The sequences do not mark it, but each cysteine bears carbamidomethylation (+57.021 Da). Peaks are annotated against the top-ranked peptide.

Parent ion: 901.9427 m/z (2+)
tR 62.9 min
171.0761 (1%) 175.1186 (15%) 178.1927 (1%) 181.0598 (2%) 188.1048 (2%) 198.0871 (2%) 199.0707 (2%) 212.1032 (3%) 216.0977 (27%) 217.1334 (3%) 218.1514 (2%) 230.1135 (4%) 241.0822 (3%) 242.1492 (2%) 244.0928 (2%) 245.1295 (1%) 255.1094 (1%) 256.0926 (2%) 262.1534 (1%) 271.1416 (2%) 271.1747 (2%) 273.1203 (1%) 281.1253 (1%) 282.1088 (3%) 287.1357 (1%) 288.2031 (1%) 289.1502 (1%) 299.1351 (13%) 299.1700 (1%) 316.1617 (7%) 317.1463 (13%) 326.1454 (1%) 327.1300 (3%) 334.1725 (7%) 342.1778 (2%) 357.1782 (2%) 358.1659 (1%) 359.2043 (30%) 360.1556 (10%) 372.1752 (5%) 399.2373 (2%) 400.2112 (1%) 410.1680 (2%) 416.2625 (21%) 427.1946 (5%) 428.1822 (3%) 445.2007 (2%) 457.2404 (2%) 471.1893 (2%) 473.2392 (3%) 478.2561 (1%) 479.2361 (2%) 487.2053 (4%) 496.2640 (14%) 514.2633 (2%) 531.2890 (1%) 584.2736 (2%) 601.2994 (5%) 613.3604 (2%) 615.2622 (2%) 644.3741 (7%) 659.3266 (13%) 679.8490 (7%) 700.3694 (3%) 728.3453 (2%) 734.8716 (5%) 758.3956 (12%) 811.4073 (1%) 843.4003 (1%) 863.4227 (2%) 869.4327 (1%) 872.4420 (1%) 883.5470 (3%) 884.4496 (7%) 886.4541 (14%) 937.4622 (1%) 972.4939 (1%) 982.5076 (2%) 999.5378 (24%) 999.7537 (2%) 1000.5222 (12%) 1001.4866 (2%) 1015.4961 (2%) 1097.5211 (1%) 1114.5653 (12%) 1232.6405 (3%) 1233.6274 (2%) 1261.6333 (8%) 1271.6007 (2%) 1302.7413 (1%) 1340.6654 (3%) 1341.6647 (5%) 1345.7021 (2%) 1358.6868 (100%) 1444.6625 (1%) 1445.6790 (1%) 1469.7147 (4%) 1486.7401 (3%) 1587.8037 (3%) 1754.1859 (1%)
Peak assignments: {"175.12": "y1", "188.10": "a2", "198.09": "b2-H2O", "199.07": "b2-NH3", "212.10": "int(TQ-H2O)", "216.10": "b2", "217.13": "int(PF-CO)", "230.11": "int(TQ)", "242.15": "int(LQ)", "245.13": "int(PF)", "262.15": "y2", "289.15": "a3", "299.14": "b3-H2O", "317.15": "b3", "342.18": "y3-NH3", "357.18": "int(DLQ)", "359.20": "y3", "360.16": "int(PFD)", "427.19": "b4-H2O", "428.18": "b4-NH3", "445.20": "b4", "473.24": "int(PFDL)", "478.26": "y4-H2O", "479.24": "y4-NH3", "496.26": "y4", "601.30": "int(PFDLQ)", "659.33": "y5", "679.85": "y11^2", "700.37": "int(PFDLQV)", "734.87": "y12-H2O^2", "758.40": "y6", "869.43": "y7-NH3", "886.45": "y7", "982.51": "y8-NH3", "999.54": "y8", "1114.57": "y9", "1261.63": "y10", "1340.67": "y11-H2O", "1341.66": "y11-NH3", "1358.69": "y11", "1469.71": "y12-NH3", "1486.74": "y12", "1587.80": "y13"}
Leading candidate: TNTQPFDLQVYHPSR [99%]
PTMs: none
Elemental formula: C80H119N23O25
Monoisotopic mass: 1801.8747 Da
Precursor error: -2.2 ppm
Matched intensity: 72%
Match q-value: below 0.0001
Protein match: Prolow-density lipoprotein receptor-related protein 1 (LRP1, Q07954)
Position in protein: 1518-1532
Taxon: Homo sapiens
Precursor neutral mass: 1801.871 Da
Order taken from the database: T1-N2

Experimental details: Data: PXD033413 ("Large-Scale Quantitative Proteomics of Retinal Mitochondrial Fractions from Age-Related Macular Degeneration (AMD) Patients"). The sample derives from Homo sapiens. Recorded for this sample: material: retinal pigment epithelium, organelle-enriched fraction; clinical group: early AMD (Minnesota Grading System stage 2). Digestion enzyme: trypsin. Instrument | Orbitrap Fusion Lumos.